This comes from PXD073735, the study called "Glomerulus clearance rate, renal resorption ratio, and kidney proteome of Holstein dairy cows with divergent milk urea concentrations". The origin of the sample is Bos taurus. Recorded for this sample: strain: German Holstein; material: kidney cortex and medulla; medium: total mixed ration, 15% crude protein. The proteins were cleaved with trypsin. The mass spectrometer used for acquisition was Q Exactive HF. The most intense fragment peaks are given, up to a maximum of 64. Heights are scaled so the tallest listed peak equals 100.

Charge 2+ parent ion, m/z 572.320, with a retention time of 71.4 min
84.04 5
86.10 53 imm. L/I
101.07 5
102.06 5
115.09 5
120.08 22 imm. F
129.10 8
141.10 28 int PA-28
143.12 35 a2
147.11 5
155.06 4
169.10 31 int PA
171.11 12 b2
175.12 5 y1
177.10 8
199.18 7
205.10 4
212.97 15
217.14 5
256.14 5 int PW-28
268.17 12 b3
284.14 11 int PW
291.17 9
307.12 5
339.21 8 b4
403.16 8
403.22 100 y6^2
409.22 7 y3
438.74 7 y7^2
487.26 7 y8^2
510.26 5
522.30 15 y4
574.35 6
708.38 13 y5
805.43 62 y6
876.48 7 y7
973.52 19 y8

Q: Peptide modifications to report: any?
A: No modification to report.

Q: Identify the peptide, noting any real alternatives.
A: GLPAPWISFR, probability 99%

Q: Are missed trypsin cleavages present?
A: None present.

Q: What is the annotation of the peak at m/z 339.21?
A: It is b4 at m/z 339.21: the first 4 residues (GLPA), charge 1+.

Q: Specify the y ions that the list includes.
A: y1, y3, y4, y5, y6, y7 and y8.

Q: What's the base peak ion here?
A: The ion y6^2 accounts for m/z 403.22: the last 6 residues (PWISFR), charge 2+.